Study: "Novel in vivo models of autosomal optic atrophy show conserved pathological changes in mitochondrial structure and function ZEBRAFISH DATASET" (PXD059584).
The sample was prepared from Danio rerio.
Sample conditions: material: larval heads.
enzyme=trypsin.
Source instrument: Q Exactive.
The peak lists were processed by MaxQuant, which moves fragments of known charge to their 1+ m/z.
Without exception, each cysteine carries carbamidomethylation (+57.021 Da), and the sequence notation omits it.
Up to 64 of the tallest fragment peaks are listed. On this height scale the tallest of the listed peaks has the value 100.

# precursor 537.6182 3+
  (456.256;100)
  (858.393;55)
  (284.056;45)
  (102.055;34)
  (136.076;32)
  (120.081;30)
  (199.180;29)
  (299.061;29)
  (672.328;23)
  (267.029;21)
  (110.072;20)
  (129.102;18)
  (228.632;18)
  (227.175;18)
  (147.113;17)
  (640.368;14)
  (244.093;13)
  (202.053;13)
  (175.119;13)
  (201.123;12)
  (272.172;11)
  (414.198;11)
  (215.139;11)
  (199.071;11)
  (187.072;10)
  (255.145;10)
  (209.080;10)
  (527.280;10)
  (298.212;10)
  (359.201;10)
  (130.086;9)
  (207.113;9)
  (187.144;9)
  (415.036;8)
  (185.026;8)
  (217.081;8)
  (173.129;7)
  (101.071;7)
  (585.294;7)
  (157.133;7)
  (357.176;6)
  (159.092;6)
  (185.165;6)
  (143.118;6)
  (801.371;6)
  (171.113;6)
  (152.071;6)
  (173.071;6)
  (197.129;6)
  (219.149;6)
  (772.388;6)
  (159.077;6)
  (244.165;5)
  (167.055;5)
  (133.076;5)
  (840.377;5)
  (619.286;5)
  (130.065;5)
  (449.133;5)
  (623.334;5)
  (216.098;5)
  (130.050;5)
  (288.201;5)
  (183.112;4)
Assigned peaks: y1 +R at 175.119, y2 +P at 272.172, y3 +S at 359.201, y4 +P at 456.256, y4++ at 228.632, y5 +E at 585.294, y6 +S at 672.328, y7 +E at 801.371, y8 +G at 858.393, b2 +II at 227.175, b3 +A at 298.212, b6 +VNE at 640.368, y2-NH3 at 255.145, y8-H2O at 840.377, b6-NH3 at 623.334, a2 at 199.180, int NEI at 357.176, int AVNE at 414.198, imm. E at 102.055
Likeliest peptide: IIAVNEIGESEPSPR
Confidence in the match: 0.99
Formula: C69H115N19O25
Theoretical neutral mass: 1609.8312 Da
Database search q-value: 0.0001
Protein: Titin isoform X1 (ttn.2, A0AC58GHF7)
Precursor neutral mass: 1609.833 Da